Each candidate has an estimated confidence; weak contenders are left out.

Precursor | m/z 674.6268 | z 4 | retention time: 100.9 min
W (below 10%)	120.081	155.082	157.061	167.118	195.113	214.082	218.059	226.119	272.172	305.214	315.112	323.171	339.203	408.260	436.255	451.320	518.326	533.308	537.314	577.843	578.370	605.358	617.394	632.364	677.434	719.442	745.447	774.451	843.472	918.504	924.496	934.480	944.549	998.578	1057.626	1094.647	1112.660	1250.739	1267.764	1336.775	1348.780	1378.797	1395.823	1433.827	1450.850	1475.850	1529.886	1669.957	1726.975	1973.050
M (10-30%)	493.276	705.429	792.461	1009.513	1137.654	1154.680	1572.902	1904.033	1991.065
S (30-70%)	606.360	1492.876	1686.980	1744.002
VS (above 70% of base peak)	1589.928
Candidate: [TMTpro]-MGLVSC[Carbamidomethyl]GPPPQLPLAQIFGRPR
Confidence in the match: near certain, 99%
Modifications: a TMTpro tag on the N-terminus and carbamidomethylation on C6; Explained intensity: 92%; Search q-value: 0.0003; Source protein: Brevican core protein (Bcan, P55068); Organism: Rattus norvegicus; Neutral mass: 2694.478 Da; Residues whose order the peaks leave open: A15-Q16, F18-R20, P21-R22
Annotated peaks:
120.081,imm F
155.082,internal-GP
167.118,internal-PP-CO
195.113,internal-PP
218.059,internal-C[Carbamidomethyl]G
226.119,internal-PQ
272.172,y2
305.214,whole tag
315.112,internal-C[Carbamidomethyl]GP
323.171,internal-PPQ
339.203,internal-PQL
408.260,a1
436.255,b1
493.276,b2
533.308,internal-PPPQL
577.843,y10²⁺
578.370,a3
606.360,b3
632.364,y5
677.434,a4
705.429,b4
745.447,y6
774.451,b5-H2O
792.461,b5
934.480,b6-H2O
944.549,y8
1009.513,b7
1057.626,y9
1137.654,y10-NH3
1154.680,y10
1250.739,y11-NH3
1267.764,y11
1378.797,y12-NH3
1395.823,y12
1475.850,y13-NH3
1492.876,y13
1572.902,y14-NH3
1589.928,y14
1669.957,y15-NH3
1686.980,y15
1726.975,y16-NH3
1744.002,y16
1904.033,y17
1973.050,y18-H2O
1991.065,y18

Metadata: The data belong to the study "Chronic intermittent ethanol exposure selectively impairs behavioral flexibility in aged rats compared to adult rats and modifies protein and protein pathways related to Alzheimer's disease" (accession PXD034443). The sample was taken from Rattus norvegicus. Experimental condition: material: hippocampus; time: young adult (8 weeks old at start); tmt mix: ethanol gavage and water gavage rats; fraction: 4. enzyme=trypsin. Recorded on Q Exactive HF.